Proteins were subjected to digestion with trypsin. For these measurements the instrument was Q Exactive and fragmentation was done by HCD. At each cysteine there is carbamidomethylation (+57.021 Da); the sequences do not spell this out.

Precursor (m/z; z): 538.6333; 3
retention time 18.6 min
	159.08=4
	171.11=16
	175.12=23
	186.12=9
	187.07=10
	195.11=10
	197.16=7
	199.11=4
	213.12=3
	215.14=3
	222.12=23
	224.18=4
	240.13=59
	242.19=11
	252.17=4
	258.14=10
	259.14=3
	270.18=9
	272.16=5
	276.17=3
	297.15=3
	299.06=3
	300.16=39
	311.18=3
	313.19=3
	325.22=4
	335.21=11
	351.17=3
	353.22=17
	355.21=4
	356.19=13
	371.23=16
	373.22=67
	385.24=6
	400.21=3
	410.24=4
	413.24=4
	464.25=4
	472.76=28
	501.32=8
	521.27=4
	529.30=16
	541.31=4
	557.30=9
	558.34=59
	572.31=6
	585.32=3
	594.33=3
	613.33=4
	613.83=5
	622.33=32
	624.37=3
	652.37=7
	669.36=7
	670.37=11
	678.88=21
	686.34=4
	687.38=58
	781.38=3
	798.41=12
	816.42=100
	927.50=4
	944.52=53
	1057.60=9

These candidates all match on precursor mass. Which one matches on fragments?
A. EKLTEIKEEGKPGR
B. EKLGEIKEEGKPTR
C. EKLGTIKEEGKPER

Choose B, EKLGEIKEEGKPTR.

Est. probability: 99%
Fragment matches: int GE-CO = 159.08, int LG = 171.11, y(1) = 175.12, int GK = 186.12, int GE = 187.07, int PT = 199.11, b(2)-H2O = 240.13, int KL = 242.19, b(2) = 258.14, y(2)-NH3 = 259.14, y(2) = 276.17, int LGE = 300.16, b(3)-H2O = 353.22, y(3)-H2O = 355.21, y(3)-NH3 = 356.19, b(3) = 371.23, y(3) = 373.22, b(4)-H2O = 410.24, int LGEI = 413.24, y(8)-NH3 2+ = 464.25, y(8) 2+ = 472.76, y(4) = 501.32, y(9) 2+ = 529.30, y(5)-NH3 = 541.31, b(5) = 557.30, y(5) = 558.34, y(11)-H2O 2+ = 613.33, y(11)-H2O 2+ isotope = 613.83, y(11) 2+ = 622.33, b(6)-H2O = 652.37, y(6)-H2O = 669.36, b(6) = 670.37, y(12) 2+ = 678.88, y(6) = 687.38, y(7)-H2O = 798.41, y(7) = 816.42, y(8) = 944.52, y(9) = 1057.60